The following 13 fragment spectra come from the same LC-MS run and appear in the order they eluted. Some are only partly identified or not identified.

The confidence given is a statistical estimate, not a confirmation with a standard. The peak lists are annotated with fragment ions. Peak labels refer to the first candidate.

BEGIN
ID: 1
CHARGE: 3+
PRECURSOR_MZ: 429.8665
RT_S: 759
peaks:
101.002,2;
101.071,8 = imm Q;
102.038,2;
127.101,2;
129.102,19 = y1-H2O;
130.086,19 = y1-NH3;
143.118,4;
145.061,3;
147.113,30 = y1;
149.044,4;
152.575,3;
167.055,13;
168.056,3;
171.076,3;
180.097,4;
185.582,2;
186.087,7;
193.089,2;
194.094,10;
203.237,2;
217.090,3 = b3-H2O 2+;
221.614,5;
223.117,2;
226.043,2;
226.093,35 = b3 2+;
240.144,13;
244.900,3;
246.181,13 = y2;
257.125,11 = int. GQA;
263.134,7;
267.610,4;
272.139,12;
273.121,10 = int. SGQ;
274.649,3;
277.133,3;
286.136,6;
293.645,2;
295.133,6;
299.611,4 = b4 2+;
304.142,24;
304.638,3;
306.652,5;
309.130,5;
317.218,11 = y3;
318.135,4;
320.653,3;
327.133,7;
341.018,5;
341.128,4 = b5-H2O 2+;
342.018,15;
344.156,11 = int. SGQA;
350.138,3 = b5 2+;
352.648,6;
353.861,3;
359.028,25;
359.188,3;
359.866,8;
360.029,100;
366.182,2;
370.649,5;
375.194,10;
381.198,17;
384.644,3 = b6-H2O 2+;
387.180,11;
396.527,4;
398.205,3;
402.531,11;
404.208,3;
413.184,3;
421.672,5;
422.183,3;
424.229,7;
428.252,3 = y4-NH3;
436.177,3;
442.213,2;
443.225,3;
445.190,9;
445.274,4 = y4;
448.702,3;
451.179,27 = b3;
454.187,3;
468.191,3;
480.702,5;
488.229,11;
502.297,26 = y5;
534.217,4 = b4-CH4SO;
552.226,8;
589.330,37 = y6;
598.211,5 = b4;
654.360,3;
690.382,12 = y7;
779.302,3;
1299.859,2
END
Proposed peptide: RMM(diox)M(ox)TSGQAVK (uncertain) or RM(diox)MM(ox)TSGQAVK (uncertain)
Localization is not certain.
Neutral mass: 1286.578 Da

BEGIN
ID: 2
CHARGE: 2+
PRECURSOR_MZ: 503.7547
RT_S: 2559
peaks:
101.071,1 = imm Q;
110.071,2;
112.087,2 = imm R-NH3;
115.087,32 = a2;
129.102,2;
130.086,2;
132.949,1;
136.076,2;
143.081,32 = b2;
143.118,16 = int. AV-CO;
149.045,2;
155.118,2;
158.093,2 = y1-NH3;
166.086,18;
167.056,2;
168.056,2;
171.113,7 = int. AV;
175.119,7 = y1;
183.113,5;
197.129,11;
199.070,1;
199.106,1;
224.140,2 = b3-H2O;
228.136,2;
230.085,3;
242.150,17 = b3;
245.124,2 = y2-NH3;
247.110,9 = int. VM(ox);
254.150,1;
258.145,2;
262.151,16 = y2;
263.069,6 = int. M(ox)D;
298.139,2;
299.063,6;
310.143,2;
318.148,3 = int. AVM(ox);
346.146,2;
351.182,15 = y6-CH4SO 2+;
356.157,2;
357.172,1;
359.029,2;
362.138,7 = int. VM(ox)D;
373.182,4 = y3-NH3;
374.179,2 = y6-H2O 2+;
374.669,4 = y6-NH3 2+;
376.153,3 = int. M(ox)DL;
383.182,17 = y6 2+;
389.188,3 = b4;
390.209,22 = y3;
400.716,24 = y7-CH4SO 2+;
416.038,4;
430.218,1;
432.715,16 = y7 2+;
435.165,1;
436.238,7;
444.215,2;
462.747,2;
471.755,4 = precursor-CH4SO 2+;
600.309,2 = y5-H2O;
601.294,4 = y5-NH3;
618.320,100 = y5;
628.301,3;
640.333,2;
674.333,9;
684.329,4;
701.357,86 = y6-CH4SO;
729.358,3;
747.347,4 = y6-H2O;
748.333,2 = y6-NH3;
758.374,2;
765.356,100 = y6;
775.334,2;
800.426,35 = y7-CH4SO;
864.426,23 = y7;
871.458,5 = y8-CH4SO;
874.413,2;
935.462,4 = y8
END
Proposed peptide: AAVM(ox)DLQSR (secure)
Protein: Cytochrome c oxidase subunit 5A, mitochondrial (COX5A, P00424)
Neutral mass: 1005.495 Da
Cleavage: one end was not made by the enzyme
Residues the ladder does not order: D5-L6

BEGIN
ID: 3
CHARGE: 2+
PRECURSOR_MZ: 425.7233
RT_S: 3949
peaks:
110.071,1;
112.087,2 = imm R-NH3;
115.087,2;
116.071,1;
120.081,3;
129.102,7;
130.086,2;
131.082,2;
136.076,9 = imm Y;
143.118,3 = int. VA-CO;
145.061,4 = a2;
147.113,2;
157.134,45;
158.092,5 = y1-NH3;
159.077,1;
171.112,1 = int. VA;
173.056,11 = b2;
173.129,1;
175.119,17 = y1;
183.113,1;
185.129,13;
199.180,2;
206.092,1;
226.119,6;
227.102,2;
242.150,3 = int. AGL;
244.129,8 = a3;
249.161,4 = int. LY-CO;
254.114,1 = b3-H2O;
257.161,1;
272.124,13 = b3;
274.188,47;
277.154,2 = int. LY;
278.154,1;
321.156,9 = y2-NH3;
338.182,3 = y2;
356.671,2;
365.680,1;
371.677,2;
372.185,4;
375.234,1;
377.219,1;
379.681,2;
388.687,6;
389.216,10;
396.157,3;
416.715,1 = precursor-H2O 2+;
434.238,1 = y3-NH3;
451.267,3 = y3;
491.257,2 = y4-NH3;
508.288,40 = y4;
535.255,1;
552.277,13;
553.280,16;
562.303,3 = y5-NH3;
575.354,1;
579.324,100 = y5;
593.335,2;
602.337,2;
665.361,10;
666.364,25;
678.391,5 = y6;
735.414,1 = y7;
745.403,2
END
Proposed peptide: DGVAGLYR (secure)
Protein: ADP,ATP carrier protein 2 (PET9, P18239)
Neutral mass: 849.432 Da
Cleavage: one end was not made by the enzyme
Residues the ladder does not order: none

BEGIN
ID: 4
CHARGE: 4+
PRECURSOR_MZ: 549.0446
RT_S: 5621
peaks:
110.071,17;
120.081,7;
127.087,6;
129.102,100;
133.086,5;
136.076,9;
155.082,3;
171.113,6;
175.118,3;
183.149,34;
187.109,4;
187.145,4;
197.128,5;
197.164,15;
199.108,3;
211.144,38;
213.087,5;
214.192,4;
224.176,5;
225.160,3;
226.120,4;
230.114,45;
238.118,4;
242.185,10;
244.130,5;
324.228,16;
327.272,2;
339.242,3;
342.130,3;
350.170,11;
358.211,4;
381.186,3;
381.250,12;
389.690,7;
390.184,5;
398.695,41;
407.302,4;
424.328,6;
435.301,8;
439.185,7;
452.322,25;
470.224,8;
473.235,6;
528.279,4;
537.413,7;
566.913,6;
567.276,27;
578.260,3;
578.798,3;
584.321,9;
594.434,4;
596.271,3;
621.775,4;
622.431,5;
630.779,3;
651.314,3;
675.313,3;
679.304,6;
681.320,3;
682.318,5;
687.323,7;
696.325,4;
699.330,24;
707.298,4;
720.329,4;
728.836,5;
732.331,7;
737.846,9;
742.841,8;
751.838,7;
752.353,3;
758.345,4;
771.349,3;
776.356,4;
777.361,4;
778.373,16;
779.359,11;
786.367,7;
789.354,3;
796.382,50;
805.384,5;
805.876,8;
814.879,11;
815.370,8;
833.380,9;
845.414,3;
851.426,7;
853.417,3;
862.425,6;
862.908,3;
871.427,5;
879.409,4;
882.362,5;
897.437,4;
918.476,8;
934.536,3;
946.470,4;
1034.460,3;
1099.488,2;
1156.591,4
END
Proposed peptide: no confident match
Neutral mass: 2192.149 Da

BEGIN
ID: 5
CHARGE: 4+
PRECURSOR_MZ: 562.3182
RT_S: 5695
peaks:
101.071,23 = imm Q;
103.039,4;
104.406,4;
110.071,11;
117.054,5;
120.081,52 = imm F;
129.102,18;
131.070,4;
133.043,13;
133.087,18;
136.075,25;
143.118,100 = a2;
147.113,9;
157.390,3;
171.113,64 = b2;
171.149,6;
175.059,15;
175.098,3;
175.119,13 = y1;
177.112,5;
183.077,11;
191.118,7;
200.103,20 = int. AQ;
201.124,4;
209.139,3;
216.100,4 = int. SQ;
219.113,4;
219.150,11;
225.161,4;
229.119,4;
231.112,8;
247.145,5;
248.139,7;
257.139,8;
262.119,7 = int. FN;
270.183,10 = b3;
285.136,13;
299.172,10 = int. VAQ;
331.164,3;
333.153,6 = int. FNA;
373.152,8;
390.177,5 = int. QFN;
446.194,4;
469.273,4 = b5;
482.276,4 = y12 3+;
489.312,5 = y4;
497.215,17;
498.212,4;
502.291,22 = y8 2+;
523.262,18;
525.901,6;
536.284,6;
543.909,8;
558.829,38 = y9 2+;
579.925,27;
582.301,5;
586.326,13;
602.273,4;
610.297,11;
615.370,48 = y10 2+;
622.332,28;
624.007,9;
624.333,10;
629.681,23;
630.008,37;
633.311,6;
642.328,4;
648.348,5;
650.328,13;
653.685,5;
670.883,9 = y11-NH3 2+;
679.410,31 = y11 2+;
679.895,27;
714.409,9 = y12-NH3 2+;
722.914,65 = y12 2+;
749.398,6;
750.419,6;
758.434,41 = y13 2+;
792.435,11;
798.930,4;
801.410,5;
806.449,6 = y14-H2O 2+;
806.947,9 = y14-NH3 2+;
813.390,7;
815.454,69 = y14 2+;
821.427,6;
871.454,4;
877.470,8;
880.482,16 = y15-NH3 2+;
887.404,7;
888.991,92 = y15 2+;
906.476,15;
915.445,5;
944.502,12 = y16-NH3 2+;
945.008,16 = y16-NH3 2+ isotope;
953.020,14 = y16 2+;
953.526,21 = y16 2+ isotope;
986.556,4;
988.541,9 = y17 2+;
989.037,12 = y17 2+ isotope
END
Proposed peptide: AVVAQFNASQLITQREKVSR via the M+1 peak (secure)
Protein: Prohibitin-2 (PHB2, P50085)
Neutral mass: 2245.244 Da (M+1 peak)
Residues the ladder does not order: A1-V2, T13-E16, K17-S19

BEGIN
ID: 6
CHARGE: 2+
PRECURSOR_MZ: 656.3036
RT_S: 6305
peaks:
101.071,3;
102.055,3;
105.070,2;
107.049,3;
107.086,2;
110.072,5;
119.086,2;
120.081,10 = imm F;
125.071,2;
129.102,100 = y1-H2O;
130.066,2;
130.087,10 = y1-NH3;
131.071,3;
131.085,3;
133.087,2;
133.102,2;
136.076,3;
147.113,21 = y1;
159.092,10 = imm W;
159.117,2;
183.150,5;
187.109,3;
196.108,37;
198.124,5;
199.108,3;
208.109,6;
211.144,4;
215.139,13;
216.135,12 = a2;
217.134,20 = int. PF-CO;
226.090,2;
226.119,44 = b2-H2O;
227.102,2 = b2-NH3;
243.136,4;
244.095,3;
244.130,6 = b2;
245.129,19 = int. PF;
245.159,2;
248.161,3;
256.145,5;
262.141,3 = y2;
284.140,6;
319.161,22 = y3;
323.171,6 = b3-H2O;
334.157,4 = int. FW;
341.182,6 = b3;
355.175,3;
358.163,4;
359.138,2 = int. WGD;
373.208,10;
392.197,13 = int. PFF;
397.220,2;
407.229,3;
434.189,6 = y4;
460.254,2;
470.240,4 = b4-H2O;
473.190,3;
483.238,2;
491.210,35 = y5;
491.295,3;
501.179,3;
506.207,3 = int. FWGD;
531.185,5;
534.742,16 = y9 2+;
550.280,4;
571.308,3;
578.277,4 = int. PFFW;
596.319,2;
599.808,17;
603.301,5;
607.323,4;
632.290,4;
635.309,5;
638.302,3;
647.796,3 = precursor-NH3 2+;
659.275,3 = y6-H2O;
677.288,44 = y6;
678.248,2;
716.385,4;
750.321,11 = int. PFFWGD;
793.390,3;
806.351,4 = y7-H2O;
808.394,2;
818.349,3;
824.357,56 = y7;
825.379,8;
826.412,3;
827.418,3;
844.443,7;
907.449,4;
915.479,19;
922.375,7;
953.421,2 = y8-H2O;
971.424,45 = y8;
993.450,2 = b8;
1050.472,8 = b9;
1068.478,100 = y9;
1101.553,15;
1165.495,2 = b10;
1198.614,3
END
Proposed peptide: (fo)-SKPFFWGDGDK (probable)
Protein: Cytochrome c oxidase subunit 13, mitochondrial (COX13, P32799)
Neutral mass: 1310.593 Da
Residues the ladder does not order: S1-K2

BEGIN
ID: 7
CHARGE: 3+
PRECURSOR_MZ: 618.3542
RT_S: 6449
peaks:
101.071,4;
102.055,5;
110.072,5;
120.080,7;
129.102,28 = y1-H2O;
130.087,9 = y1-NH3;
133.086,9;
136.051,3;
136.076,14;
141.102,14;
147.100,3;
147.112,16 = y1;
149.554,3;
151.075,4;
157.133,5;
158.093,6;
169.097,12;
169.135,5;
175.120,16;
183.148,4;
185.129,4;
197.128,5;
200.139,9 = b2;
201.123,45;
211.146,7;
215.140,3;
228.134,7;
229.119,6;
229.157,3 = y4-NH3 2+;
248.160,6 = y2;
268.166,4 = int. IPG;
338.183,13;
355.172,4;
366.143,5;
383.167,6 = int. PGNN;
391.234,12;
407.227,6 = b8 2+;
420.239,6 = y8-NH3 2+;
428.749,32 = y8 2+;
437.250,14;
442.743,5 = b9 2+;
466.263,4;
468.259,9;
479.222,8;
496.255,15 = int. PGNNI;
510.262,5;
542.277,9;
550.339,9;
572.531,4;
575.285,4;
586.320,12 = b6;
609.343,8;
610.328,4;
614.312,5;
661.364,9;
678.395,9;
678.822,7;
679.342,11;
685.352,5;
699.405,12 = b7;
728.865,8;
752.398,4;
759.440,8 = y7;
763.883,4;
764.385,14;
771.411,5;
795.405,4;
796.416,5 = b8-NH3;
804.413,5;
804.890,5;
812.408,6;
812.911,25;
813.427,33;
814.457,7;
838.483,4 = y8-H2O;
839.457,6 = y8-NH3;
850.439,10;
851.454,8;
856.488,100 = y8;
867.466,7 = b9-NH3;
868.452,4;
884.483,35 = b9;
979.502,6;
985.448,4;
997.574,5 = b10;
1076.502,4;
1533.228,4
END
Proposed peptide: AKAN(deam)SIINAIPGNNILTK (probable)
Protein: ATP synthase subunit 4, mitochondrial (ATP4, P05626)
Neutral mass: 1852.041 Da
Residues the ladder does not order: A1-K2, A3-I6, G12-L16

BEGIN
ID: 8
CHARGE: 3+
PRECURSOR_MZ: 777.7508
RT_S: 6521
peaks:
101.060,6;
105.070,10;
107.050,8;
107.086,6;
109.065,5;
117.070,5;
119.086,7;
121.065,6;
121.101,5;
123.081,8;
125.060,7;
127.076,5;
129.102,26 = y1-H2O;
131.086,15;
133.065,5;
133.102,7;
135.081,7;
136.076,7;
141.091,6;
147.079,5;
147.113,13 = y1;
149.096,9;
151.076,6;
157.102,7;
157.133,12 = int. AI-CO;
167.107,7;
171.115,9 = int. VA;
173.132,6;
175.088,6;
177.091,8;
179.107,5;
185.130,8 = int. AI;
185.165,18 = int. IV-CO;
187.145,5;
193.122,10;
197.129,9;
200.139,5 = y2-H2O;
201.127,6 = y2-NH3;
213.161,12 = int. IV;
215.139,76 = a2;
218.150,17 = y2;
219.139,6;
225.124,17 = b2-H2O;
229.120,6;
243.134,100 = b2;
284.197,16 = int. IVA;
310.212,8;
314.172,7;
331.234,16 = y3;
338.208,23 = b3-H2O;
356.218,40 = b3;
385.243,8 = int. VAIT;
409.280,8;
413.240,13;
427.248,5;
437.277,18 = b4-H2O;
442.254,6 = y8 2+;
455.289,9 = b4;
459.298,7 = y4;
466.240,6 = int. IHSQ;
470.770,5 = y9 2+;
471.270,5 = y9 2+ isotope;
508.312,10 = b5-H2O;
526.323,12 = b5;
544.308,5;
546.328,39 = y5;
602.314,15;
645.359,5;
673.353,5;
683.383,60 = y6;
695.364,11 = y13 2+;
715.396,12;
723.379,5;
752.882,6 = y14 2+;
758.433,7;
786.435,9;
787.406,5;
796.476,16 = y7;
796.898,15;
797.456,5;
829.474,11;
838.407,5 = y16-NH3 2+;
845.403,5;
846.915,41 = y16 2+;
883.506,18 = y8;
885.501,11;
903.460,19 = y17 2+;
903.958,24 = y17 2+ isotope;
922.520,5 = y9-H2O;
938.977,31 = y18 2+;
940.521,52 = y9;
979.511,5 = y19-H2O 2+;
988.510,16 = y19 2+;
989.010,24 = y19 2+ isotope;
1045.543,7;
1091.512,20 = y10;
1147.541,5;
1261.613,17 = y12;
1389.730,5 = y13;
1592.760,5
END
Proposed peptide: ELIVAITSDKGLC(triox)GSIHSQLAK (probable)
Protein: ATP synthase subunit gamma, mitochondrial (ATP3, P38077)
Neutral mass: 2330.231 Da
Residues the ladder does not order: E1-L2, T7-S8, G11-L12

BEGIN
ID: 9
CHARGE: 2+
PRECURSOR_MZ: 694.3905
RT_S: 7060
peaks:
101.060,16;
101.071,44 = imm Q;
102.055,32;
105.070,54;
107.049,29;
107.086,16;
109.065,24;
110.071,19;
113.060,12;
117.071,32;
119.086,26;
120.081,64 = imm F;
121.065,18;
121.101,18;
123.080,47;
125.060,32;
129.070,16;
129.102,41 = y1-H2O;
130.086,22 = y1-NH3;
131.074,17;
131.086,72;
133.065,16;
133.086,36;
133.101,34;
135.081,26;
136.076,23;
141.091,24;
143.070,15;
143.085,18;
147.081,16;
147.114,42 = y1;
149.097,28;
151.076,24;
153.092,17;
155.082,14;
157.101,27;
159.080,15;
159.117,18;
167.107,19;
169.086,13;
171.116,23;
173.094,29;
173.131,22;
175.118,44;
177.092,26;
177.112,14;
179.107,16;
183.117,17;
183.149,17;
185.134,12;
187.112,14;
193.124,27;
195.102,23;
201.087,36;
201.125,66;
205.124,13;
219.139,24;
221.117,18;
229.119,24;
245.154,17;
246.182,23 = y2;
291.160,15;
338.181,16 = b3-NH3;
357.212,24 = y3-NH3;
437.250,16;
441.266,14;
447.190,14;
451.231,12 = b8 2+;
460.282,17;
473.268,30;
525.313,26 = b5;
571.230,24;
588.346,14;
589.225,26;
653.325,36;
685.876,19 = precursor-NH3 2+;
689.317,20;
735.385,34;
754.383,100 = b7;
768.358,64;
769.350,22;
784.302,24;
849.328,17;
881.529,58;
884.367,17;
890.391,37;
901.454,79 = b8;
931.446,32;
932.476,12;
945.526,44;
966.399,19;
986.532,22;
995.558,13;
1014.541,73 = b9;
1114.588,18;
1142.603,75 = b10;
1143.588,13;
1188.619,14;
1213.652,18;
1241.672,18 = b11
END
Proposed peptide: (fo)-RGLAVNDFLQVK (outside chance)
Neutral mass: 1386.766 Da

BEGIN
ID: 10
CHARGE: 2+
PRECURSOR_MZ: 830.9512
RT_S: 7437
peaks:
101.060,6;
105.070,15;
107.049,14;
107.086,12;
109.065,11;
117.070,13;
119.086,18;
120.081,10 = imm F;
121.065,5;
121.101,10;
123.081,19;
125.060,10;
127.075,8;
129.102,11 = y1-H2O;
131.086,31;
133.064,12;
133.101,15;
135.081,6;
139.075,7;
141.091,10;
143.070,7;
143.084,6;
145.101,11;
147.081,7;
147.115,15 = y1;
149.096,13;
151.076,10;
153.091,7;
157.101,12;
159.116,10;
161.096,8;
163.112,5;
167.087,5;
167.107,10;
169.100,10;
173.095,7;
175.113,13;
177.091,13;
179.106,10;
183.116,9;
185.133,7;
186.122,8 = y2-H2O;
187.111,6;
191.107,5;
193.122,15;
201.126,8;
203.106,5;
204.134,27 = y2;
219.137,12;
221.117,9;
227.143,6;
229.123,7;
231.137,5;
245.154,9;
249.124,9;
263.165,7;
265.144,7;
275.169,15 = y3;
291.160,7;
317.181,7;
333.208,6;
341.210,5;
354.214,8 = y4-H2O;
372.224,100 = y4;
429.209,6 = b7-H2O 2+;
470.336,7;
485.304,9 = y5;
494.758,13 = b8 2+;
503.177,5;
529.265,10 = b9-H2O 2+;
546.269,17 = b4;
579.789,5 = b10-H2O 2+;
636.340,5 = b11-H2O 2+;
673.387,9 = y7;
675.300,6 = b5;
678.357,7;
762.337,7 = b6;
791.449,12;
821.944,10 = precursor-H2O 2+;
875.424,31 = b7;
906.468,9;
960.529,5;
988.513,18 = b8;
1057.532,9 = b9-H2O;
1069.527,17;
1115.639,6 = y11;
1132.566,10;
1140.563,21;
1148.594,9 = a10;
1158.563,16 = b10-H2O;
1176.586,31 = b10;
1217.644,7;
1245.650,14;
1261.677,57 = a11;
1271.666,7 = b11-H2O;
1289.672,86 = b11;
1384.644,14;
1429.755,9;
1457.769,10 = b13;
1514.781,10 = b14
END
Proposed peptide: (fo)-RFVDESLLSTLPAGK (uncertain)
Neutral mass: 1659.888 Da

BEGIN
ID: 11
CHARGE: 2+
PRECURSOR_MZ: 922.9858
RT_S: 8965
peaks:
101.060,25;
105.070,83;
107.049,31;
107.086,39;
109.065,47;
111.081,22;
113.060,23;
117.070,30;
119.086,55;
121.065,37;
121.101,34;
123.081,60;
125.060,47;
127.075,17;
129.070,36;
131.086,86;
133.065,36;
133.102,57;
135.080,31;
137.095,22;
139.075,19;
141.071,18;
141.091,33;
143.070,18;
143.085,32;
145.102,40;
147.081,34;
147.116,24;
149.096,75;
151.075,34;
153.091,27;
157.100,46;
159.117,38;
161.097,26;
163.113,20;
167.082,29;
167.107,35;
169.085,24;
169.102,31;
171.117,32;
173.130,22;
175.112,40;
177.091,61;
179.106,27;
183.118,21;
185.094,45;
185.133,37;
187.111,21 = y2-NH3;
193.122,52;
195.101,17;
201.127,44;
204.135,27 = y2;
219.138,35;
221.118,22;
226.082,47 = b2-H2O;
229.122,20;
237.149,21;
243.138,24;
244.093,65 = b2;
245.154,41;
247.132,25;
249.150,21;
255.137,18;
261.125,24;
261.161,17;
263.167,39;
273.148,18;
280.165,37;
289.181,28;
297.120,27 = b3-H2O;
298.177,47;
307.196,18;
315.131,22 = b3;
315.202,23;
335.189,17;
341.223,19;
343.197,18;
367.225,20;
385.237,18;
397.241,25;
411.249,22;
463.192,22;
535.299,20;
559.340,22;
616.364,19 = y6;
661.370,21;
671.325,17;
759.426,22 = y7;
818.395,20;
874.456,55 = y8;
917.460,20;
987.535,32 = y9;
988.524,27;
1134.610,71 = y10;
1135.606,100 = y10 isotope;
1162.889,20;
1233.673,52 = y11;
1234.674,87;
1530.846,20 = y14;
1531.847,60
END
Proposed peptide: ENAPSIVFIDE(me)IDAIGK (uncertain)
Neutral mass: 1843.957 Da

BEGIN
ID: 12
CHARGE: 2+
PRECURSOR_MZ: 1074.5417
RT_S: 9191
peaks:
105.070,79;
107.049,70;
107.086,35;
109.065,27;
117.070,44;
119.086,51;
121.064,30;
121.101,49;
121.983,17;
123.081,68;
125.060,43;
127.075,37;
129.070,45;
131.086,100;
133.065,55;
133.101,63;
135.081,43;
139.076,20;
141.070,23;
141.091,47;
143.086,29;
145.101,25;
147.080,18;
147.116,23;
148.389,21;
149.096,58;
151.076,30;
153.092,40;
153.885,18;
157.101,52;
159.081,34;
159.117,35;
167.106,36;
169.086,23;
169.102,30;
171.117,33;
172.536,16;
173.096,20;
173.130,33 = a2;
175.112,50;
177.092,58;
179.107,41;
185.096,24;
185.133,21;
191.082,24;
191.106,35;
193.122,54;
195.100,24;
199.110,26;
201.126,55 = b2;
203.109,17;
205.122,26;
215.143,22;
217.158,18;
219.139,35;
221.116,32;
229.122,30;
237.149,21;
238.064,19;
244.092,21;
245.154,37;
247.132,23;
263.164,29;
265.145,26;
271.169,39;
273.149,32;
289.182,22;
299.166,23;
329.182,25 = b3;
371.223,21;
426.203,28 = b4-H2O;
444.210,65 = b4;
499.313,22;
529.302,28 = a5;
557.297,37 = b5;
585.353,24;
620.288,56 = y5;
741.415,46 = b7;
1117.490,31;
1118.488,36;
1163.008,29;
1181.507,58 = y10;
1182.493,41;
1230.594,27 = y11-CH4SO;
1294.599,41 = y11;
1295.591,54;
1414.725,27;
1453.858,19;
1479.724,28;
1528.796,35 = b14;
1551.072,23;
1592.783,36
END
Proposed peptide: SLQDIIAILGM(ox)DELSE(me)QDK (outside chance) or SLQDIIAILGM(ox)DELSEQD(me)K (outside chance)
Localization is not certain.
Neutral mass: 2147.069 Da

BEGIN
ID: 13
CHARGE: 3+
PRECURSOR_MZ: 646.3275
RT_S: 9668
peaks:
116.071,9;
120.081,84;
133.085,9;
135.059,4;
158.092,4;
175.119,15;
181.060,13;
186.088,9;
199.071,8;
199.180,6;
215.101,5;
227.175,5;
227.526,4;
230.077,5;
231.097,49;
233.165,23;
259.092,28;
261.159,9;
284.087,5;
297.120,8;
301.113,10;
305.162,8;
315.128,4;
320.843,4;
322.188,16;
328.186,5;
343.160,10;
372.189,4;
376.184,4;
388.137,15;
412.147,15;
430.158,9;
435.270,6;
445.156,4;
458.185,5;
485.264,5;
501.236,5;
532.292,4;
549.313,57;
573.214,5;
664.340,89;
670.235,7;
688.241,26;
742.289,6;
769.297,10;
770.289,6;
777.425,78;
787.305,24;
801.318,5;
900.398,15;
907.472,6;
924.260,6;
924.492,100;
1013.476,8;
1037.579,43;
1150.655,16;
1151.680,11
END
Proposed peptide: no reliable match
Neutral mass: 1935.961 Da

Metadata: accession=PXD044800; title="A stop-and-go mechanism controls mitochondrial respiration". The biological source of the sample is Saccharomyces cerevisiae. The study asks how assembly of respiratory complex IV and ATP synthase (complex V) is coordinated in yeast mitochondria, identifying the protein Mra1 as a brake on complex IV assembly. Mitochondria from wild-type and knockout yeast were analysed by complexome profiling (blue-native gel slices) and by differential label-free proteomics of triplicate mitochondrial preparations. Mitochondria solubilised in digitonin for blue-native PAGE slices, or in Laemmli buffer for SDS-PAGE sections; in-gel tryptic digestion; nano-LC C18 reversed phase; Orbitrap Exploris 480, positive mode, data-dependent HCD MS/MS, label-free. Sample details: material: mitochondria. Protein digestion was performed with trypsin. The instrument used was Orbitrap Exploris 480.